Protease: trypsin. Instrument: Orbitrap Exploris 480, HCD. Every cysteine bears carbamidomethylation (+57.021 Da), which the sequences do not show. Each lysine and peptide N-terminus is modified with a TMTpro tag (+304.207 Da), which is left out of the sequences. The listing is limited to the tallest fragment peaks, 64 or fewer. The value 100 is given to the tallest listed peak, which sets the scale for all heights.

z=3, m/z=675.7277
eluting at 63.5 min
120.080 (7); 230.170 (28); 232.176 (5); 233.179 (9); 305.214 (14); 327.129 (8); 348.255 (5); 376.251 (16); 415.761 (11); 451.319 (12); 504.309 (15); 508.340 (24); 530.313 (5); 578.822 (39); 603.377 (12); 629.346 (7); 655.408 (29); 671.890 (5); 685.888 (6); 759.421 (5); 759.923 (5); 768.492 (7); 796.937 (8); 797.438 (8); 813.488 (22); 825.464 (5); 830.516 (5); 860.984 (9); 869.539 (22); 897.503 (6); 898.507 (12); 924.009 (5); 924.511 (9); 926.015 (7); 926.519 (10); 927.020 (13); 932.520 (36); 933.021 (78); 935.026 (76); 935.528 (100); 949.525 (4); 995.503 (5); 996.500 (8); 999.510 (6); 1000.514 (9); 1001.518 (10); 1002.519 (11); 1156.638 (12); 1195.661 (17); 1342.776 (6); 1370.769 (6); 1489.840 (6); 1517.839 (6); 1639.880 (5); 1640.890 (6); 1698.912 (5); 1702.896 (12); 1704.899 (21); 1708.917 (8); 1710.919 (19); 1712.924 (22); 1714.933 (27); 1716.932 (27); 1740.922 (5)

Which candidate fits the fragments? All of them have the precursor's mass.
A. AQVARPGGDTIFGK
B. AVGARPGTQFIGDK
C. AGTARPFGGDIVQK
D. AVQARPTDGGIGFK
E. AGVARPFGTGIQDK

Best fit: A

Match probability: 99%
Fragment annotation: 120.080 = Imm-F, 305.214 = tag ion, 327.129 = internal PGGD, 348.255 = a1, 376.251 = b1, 415.761 = b5(2+), 451.319 = y1, 504.309 = b2, 508.340 = y2, 578.822 = b9(2+), 603.377 = b3, 629.346 = b10(2+), 655.408 = y3, 685.888 = b11(2+), 759.421 = b12(2+), 759.923 = b12(2+) 13C, 768.492 = y4, 813.488 = b5-17, 825.464 = y13(2+), 830.516 = b5, 869.539 = y5, 1156.638 = b9, 1195.661 = y9, 1342.776 = a11, 1370.769 = b11, 1489.840 = a12, 1517.839 = b12